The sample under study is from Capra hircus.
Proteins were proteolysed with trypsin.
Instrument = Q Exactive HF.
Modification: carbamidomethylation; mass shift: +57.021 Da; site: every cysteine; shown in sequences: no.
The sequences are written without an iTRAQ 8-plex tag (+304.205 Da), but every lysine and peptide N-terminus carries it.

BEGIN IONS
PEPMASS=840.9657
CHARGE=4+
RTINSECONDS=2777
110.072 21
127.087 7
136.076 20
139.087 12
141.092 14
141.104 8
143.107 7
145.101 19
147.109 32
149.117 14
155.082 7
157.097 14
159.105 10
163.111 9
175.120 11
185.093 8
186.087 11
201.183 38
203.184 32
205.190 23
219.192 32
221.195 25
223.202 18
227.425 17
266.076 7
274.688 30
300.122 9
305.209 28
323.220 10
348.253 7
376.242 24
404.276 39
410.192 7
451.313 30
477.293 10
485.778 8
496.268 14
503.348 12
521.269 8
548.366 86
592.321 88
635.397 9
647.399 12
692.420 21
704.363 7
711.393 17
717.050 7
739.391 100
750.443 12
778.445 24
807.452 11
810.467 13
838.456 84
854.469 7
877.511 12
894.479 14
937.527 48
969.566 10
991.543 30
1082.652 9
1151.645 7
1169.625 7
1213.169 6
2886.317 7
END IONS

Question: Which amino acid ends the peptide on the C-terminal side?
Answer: Lysine, symbol K.

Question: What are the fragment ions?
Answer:
y1: 451.313
y2: 548.366
y2++: 274.688
y3: 635.397
y4: 692.420
y5: 807.452
y6: 894.479
y7: 991.543
y7++: 496.268
b1: 376.242
b2: 477.293
b3: 592.321
b4: 739.391
b5: 838.456
b6: 937.527
a1: 348.253
a4: 711.393
a5: 810.467
int PG-CO: 127.087
int PG: 155.082
immonium Y: 136.076
whole tag: 305.209

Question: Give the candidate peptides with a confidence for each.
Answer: ATDFVVPGPGKVEISYTPSDGSPK
Confidence: 0.99
Competing matches: nothing close

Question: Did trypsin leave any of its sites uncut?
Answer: The missed-cleavage count is 1, with no cut after K11.

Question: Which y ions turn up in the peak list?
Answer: y1, y2, y3, y4, y5, y6 and y7.

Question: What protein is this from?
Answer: Isocitrate dehydrogenase [NADP] (IDH1, A0A452F4R6), residues 141 to 164; number of other genes with the same peptide: 1.